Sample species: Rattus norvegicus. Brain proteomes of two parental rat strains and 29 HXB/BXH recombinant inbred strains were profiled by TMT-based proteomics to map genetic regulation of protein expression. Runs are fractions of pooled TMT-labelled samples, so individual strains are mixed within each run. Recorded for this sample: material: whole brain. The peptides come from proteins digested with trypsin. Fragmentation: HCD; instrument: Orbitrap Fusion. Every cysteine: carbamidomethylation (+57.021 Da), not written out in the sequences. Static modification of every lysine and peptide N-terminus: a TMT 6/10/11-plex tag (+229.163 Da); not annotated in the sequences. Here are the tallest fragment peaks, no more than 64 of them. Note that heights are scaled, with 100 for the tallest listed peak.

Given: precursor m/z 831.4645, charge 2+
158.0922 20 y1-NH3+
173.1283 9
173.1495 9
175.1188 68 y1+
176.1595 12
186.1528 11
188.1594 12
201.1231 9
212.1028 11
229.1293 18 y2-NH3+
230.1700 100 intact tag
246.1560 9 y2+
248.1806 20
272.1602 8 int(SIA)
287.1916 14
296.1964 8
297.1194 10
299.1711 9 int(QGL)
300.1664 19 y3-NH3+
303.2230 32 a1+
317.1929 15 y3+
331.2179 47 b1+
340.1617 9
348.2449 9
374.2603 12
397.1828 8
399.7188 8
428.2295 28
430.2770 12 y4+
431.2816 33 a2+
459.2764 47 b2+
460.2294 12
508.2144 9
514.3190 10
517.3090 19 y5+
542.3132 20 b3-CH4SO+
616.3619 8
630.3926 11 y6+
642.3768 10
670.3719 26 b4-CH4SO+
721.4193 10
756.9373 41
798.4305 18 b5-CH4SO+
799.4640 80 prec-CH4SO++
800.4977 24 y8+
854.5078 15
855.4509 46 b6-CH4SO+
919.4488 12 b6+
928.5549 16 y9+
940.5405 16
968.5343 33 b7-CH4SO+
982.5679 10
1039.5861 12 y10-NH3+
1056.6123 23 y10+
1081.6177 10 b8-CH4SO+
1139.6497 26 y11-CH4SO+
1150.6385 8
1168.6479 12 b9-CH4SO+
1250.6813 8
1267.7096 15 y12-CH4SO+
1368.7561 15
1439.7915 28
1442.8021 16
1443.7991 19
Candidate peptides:
1. TQM[Oxidation]QQGLISIAAR (secure, 99%)
Formula: C67[13C]4H125N20[15N]O22S | Calculated mass: 1660.9133 Da | Error: +0.7 ppm | Explained intensity: 66% | Source protein: Ral GTPase-activating protein subunit alpha-1 (Ralgapa1, O55007) | Protein's organism: Rattus norvegicus | Precursor neutral mass: 1660.914 Da | Stretches of unproven order: none